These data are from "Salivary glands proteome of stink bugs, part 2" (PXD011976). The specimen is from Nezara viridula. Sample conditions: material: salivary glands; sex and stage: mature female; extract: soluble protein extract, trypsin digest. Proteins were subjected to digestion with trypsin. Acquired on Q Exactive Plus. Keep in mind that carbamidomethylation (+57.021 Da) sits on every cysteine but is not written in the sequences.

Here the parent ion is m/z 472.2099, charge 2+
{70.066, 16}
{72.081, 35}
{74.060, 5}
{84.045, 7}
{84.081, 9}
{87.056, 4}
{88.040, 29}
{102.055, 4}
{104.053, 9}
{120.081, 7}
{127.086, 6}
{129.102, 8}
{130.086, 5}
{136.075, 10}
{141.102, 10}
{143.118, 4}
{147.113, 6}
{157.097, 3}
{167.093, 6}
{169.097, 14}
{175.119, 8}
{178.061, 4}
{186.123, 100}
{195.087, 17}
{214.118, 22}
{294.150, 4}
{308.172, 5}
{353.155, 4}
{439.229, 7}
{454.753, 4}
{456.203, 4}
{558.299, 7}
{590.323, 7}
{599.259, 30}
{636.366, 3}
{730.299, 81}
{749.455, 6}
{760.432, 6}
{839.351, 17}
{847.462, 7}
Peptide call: NVMCTYR (high)
Precursor mass error: +0.1 ppm; Explained intensity: 57%; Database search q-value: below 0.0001; From protein: Peptidase S1 domain-containing protein (NEZAVI_LOCUS1506, A0A9P0H1Y2); Taxon: Nezara viridula; Precursor neutral mass: 942.405 Da
Ion assignments: 72.081 is Imm-V, 74.060 is Imm-T, 87.056 is a1, 104.053 is Imm-M, 136.075 is Imm-Y, 175.119 is y1, 186.123 is a2, 214.118 is b2, 439.229 is y3, 599.259 is y4, 730.299 is y5